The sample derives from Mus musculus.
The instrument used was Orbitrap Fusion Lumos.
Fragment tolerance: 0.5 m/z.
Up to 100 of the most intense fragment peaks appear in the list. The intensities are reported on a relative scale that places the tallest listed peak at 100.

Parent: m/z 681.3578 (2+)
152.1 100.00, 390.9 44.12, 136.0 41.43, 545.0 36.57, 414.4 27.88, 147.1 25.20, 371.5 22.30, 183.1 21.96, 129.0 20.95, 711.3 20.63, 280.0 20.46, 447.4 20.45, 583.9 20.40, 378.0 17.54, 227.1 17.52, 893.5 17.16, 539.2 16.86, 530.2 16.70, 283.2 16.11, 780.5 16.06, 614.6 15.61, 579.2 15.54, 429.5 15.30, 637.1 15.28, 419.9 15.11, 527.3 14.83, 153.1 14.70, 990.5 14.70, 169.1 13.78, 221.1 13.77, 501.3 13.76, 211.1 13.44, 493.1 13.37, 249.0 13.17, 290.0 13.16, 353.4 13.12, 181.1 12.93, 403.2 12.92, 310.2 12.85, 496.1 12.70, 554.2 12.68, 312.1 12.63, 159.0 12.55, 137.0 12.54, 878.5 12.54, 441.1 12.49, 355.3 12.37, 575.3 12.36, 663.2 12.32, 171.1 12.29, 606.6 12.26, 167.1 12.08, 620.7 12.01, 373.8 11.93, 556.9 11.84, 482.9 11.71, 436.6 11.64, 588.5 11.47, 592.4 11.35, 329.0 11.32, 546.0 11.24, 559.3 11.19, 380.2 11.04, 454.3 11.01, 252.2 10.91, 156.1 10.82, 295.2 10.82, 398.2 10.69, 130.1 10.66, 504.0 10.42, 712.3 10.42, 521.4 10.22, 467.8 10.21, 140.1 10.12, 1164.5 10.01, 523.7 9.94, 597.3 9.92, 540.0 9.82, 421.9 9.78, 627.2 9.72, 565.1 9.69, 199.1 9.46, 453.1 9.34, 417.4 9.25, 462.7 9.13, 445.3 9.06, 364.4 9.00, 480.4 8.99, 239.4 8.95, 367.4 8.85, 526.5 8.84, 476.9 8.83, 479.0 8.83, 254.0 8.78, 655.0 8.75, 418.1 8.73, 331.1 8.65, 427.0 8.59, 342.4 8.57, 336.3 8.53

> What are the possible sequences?
#1 VSSPLS[Phospho]PLSPGIK | very strong

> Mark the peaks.
390.9 y8-H3PO4++, 545.0 y10++, 414.4 y4+, 147.1 y1+, 780.5 y8-H3PO4+, 614.6 y6+, 501.3 y5+, 353.4 b4-H2O+, 878.5 y8+

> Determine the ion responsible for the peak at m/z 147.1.
That peak, m/z 147.1, is y1+: the last residue (K), charge 1+.

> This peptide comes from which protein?
CTTNBP2 N-terminal-like protein (Cttnbp2nl, Q99LJ0), residues 554 to 566.

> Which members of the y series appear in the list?
y1, y4, y5, y6, y8 and y10.